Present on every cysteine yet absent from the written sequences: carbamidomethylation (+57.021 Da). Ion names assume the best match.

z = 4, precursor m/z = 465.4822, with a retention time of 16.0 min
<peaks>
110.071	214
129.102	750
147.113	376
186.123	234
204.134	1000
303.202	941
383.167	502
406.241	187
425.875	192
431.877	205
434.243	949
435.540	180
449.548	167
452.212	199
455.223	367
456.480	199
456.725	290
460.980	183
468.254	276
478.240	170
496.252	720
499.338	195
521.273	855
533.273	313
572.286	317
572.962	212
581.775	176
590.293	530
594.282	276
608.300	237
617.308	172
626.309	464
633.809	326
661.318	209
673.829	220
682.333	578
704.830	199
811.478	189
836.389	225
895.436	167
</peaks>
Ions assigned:
147.113 → y1
204.134 → y2
303.202 → y3
434.243 → y4
521.273 → y5
608.300 → y6
836.389 → y8
533.273 → y10^2+
590.293 → y11^2+
633.809 → y12^2+
682.333 → y13^2+
455.223 → y13^3+
572.286 → y16^3+
383.167 → b4
496.252 → b5
895.436 → b9
626.309 → b12^2+
129.102 → y1-H2O
186.123 → y2-H2O
581.775 → y11-NH3^2+
673.829 → y13-NH3^2+
478.240 → b5-H2O
617.308 → b12-H2O^2+
661.318 → b13-NH3^2+
704.830 → b14-NH3^2+
468.254 → a5
460.980 → precursor-H2O^4+
110.071 → imm. H
Putative peptide: SGTHLPSNTKNNSSMVGK
Conf.: very strong, 99%
Chemical formula: C75H127N25O28S; Mass error: -0.3 ppm; Share of listed intensity explained: 82%; Cleavages seen: 14 of 17; Precursor neutral mass: 1857.900 Da; Residues whose order the peaks leave open: S1-G2, T3-H4

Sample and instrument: Experimental condition: run type: standard. Acquired with HCD fragmentation. Material: synthetic peptides.